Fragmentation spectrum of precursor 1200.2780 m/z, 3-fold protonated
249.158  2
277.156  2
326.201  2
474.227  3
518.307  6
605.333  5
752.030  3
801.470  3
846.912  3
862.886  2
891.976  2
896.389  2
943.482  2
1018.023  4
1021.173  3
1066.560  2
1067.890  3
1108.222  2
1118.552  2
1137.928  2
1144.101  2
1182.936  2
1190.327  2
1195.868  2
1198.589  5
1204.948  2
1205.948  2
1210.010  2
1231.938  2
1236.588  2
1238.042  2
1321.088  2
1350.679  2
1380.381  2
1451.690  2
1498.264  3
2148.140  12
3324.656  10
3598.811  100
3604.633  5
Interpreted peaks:
* 1451.690 = y13
* 846.912 = y15^2
* 1108.222 = y32^3
* 277.156 = b2
* 518.307 = b5
* 605.333 = b6
* 1018.023 = b20^2
* 2148.140 = b21
* 249.158 = a2
* 3598.811 = prec
Interpretation: LYAGLSPVTFTSADNKGALQLPSYGLFDAGFSYK [uncertain]

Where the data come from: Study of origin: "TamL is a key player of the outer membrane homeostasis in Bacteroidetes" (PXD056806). The sample is from Flavobacterium johnsoniae. Recorded for this sample: medium: CYE medium. Cleavage enzyme: trypsin. Mass spectrometer used: timsTOF Pro.